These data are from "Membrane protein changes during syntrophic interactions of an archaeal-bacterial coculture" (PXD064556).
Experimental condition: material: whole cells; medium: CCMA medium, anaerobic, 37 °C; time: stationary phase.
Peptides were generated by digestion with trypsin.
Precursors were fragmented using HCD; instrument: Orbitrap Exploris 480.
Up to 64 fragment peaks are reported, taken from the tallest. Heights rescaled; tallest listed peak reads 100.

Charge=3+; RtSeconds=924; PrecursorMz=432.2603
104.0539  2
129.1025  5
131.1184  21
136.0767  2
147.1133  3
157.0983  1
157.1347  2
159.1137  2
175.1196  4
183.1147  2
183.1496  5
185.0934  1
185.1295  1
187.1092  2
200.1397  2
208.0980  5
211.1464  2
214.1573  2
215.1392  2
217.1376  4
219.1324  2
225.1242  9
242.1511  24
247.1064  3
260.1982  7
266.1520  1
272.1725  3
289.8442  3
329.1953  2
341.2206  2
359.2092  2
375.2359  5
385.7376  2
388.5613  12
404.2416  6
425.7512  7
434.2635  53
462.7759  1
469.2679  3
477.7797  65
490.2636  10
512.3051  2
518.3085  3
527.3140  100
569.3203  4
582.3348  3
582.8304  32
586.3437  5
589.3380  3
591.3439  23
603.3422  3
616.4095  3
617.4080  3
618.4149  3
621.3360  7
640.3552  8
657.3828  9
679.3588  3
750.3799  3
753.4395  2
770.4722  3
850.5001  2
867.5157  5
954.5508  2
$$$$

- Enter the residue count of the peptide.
  Its length is 12 residues.

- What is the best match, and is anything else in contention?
  LQVSPIAGTRPR [0.99]

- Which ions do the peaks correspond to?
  [(157.0983, "internal SP-CO"), (157.1347, "internal IA-CO"), (159.1137, "internal VS-CO"), (175.1196, "y1"), (183.1496, "internal PI-CO"), (185.0934, "internal SP"), (185.1295, "internal IA"), (187.1092, "internal VS"), (211.1464, "internal PI"), (214.1573, "a2"), (225.1242, "b2-NH3"), (242.1511, "b2"), (272.1725, "y2"), (329.1953, "y6^2"), (341.2206, "b3"), (385.7376, "y7^2"), (425.7512, "y8-NH3^2"), (434.2635, "y8^2"), (469.2679, "y9-NH3^2"), (477.7797, "y9^2"), (512.3051, "b10^2"), (518.3085, "y10-H2O^2"), (527.3140, "y10^2"), (569.3203, "y5-NH3"), (582.3348, "y11-H2O^2"), (582.8304, "y11-NH3^2"), (586.3437, "y5"), (591.3439, "y11^2"), (640.3552, "y6-NH3"), (657.3828, "y6"), (753.4395, "y7-NH3"), (770.4722, "y7"), (850.5001, "y8-NH3"), (867.5157, "y8"), (954.5508, "y9")]

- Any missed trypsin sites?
  Zero.

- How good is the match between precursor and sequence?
  That is an error of +5.7 ppm, since the calculated m/z is 432.2578.

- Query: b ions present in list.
  b2, b3 and b10.

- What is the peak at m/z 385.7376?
  Identity of m/z 385.7376: y7^2 - the last 7 residues (IAGTRPR), charge 2+.